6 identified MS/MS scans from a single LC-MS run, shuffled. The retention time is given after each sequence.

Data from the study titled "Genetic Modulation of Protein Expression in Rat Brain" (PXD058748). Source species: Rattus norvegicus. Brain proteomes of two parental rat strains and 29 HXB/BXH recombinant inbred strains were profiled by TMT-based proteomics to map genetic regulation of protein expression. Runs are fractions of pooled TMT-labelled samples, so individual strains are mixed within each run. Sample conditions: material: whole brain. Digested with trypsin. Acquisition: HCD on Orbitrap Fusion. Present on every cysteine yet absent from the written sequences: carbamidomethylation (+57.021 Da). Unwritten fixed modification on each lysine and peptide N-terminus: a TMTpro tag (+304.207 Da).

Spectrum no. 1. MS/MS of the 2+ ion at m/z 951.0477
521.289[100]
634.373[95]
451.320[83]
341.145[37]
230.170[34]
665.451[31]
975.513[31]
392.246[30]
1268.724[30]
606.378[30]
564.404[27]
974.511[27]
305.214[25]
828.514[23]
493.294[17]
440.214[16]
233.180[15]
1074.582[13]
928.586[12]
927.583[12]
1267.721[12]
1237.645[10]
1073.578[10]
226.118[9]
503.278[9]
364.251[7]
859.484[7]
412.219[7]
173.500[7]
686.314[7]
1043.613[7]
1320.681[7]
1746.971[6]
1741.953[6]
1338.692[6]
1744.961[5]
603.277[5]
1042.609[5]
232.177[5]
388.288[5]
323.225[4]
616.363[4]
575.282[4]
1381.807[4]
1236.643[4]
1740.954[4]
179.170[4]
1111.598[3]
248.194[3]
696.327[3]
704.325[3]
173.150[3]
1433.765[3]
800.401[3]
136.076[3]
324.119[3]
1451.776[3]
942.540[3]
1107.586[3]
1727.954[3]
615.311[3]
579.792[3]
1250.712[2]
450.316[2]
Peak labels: b2 = 521.289, b3 = 634.373, y1 = 451.320, int. PQD = 341.145, y3 = 665.451, b6 M+1 = 975.513, b1 = 392.246, a3 = 606.378, y2 = 564.404, b6 = 974.511, whole tag = 305.214, y4 = 828.514, a2 = 493.294, int. PQDV = 440.214, y5 M+1 = 928.586, y5 = 927.583, y8 = 1267.721, b7 = 1073.578, int. PQ = 226.118, b2-H2O = 503.278, a1 = 364.251, b5 = 859.484, y6 M+1 = 1043.613, int. PQDVY = 603.277, y6 = 1042.609, b3-H2O = 616.363, b8 = 1236.643, int. PQDVYT = 704.325, imm. Y = 136.076, precursor-NH3++ = 942.540
Match: SELPQDVYTIK
Posterior probability: 99%
Retention time: 67.1 min

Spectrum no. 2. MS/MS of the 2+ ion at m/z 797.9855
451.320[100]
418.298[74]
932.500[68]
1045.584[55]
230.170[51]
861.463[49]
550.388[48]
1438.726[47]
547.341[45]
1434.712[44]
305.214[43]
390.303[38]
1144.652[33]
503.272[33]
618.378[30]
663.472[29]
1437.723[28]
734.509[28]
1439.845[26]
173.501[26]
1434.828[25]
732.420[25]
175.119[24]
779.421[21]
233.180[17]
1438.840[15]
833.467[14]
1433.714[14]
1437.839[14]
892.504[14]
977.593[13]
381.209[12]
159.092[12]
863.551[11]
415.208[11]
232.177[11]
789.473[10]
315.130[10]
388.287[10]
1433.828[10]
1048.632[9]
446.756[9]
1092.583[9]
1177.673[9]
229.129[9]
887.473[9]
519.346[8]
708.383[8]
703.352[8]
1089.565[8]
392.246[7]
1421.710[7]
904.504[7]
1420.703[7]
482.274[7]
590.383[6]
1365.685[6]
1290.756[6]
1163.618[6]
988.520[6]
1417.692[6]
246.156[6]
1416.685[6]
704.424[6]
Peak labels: y1 = 451.320, b1 = 418.298, b6 = 932.500, b7 = 1045.584, b5 = 861.463, y2 = 550.388, b2 = 547.341, whole tag = 305.214, a1 = 390.303, b8 = 1144.652, b3 = 618.378, y3 = 663.472, y4 = 734.509, b4 = 732.420, a5 = 833.467, y6 = 977.593, y5 = 863.551, precursor-NH3++ = 789.473, int. EAN = 315.130, y7 = 1048.632, y8 = 1177.673, a2 = 519.346, a6 = 904.504, a3 = 590.383, a4 = 704.424
Match: IEANEALVK
Posterior probability: 99%
Retention time: 55.3 min

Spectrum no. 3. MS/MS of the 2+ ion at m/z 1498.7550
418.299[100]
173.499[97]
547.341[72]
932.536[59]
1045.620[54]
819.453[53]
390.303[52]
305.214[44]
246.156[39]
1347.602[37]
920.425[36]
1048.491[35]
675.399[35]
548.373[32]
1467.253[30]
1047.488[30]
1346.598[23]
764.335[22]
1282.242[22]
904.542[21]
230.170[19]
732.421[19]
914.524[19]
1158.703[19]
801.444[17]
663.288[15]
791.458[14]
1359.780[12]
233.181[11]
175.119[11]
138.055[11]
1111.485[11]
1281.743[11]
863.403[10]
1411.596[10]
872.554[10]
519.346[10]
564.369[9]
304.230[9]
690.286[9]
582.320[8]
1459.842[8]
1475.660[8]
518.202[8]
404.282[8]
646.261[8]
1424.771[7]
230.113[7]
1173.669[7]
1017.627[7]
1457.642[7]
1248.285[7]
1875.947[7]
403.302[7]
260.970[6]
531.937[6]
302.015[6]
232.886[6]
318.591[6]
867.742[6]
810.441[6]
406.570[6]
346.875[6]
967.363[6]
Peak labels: b1 = 418.299, b2 = 547.341, b6 = 932.536, b7 = 1045.620, b5 = 819.453, a1 = 390.303, whole tag = 305.214, y2 = 246.156, y12-CH4SO M+1 = 1347.602, y9-CH4SO M+1 = 1048.491, b3 = 675.399, y9-CH4SO = 1047.488, y12-CH4SO = 1346.598, y6 = 764.335, a6 = 904.542, b4 = 732.421, b6-H2O = 914.524, b8 = 1158.703, b5-H2O = 801.444, y5 = 663.288, a5 = 791.458, b10 = 1359.780, y1 = 175.119, y9 = 1111.485, y7 = 863.403, a2 = 519.346, y4-NH3 = 518.202, y5-NH3 = 646.261, int. TQ = 230.113, a7 = 1017.627
Match: IEQGSLILSNVQPSDTM[Oxidation]VTQCEAR
Posterior probability: 99%
Retention time: 76.1 min

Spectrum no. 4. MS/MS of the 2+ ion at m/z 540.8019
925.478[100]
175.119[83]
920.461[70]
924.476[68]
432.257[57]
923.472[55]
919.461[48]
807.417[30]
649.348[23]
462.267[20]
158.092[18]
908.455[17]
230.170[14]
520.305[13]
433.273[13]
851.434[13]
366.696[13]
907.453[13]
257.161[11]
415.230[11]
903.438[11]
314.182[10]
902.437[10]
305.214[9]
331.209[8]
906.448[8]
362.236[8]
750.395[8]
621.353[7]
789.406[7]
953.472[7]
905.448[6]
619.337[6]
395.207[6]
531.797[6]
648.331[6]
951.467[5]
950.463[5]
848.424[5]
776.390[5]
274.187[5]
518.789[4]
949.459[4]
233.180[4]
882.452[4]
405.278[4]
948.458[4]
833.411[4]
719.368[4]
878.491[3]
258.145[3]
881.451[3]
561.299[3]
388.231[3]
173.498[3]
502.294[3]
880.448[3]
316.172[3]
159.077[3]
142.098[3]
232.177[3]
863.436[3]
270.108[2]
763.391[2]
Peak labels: y1 = 175.119, y4 = 432.257, b6 = 807.417, b4 = 649.348, y1-NH3 = 158.092, b3 = 520.305, b2 = 433.273, y2-NH3 = 257.161, y4-NH3 = 415.230, y3-NH3 = 314.182, whole tag = 305.214, y3 = 331.209, b1 = 362.236, b5 = 750.395, a4 = 621.353, b6-H2O = 789.406, precursor-H2O++ = 531.797, y6 = 648.331, y2 = 274.187, a2 = 405.278, y7 = 719.368, int. TGV = 258.145, y5 = 561.299, b3-H2O = 502.294
Match: GASETGVR
Posterior probability: 99%
Retention time: 12.5 min

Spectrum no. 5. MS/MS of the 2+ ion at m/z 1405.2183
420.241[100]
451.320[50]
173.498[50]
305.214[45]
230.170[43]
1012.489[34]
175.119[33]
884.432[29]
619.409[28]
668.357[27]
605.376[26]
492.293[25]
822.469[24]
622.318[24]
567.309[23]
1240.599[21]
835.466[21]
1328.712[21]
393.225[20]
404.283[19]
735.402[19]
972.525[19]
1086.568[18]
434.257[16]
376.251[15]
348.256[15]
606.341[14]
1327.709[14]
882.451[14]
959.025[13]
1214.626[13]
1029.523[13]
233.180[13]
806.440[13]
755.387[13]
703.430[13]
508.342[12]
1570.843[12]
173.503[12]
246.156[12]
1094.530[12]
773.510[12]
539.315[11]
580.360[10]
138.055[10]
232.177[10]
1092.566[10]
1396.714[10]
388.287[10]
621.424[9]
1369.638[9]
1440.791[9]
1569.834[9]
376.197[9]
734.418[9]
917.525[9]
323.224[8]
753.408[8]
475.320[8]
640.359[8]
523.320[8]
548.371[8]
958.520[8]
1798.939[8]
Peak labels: b1 = 420.241, whole tag = 305.214, b6 = 1012.489, y1 = 175.119, b5 = 884.432, b3 = 668.357, y5 = 605.376, y4 = 492.293, b2 = 567.309, b8 = 1240.599, y7 = 835.466, y11 M+1 = 1328.712, y3 = 393.225, y8 = 972.525, y9 = 1086.568, y11 = 1327.709, y10 = 1214.626, b4 = 755.387, y13 M+1 = 1570.843, y2 = 246.156, b16-NH3++ = 1094.530, a2 = 539.315, precursor-NH3++ = 1396.714, b9 = 1369.638, y12 = 1440.791, y13 = 1569.834, y3-NH3 = 376.197, y6 = 734.418, a3 = 640.359
Match: DFTSEQIDEILQNHTEIVFAR
Posterior probability: 99%
Retention time: 94.4 min

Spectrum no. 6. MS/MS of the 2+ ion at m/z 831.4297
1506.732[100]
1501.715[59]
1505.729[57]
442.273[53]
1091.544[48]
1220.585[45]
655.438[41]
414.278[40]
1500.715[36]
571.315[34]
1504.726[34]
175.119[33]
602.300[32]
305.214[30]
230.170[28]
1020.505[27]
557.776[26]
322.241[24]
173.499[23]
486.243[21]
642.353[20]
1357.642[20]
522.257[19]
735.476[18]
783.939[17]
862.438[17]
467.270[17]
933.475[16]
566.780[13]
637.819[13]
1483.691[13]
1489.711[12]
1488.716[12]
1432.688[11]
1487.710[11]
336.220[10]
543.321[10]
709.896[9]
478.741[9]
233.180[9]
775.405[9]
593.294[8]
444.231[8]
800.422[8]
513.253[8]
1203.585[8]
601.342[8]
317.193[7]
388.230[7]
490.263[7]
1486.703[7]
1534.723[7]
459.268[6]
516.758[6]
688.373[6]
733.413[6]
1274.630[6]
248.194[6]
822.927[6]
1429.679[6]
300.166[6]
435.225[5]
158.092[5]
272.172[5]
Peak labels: b1 = 442.273, y13 = 1091.544, y14 = 1220.585, a1 = 414.278, b2 = 571.315, y1 = 175.119, b10++ = 602.300, whole tag = 305.214, y12 = 1020.505, b9-H2O++ = 557.776, b3 = 642.353, b8-H2O++ = 522.257, y10 = 862.438, y11 = 933.475, b9++ = 566.780, b11++ = 637.819, a2 = 543.321, b7-H2O++ = 478.741, y9 = 775.405, b10-H2O++ = 593.294, b5 = 800.422, b10 = 1203.585, y7 = 601.342, y3 = 317.193, y4 = 388.230, y5 = 459.268, y8 = 688.373, b11 = 1274.630, y3-NH3 = 300.166, y1-NH3 = 158.092
Match: HEASASSSAAAAAAR
Posterior probability: 99%
Retention time: 12.4 min